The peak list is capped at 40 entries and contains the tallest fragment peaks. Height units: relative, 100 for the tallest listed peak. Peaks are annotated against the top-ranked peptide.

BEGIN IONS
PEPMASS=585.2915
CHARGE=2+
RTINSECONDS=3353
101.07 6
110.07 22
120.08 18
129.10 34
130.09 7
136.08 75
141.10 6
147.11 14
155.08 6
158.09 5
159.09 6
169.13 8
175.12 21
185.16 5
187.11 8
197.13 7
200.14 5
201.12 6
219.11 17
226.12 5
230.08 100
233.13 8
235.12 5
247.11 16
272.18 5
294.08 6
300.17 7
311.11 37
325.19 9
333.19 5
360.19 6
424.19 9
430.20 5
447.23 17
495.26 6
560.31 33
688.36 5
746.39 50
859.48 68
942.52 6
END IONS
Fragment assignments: 136.08 -> immonium Y; 859.48 -> y7; 746.39 -> y6; 311.11 -> b2; 560.31 -> y5; 175.12 -> y1; 447.23 -> y4; 247.11 -> b2-CH4SO; 424.19 -> b3; 300.17 -> int. LW; 360.19 -> b3-CH4SO; 159.09 -> immonium W; 942.52 -> y8-CH4SO; 430.20 -> y4-NH3; 272.18 -> int. LW-CO; 158.09 -> y1-NH3; 333.19 -> y3
Peptide candidates: {"YM[Oxidation]LWLNSAR": "confident, 99%"}
Mods: oxidation on M2; Elemental formula: C53H80N14O14S; Calculated monoisotopic mass: 1168.5699 Da; Mass error: -1.3 ppm; Bond coverage: 6 of 8; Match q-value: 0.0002; Source protein: High mobility group protein D (HmgD, Q05783); Organism: Drosophila melanogaster; Peptide ends: one end was not made by the enzyme; Order not shown by the fragments: Y1-M2, S7-A8

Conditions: Sample organism: Drosophila melanogaster. Protein digestion was performed with trypsin. MS instrument: Q Exactive | fragmentation: HCD.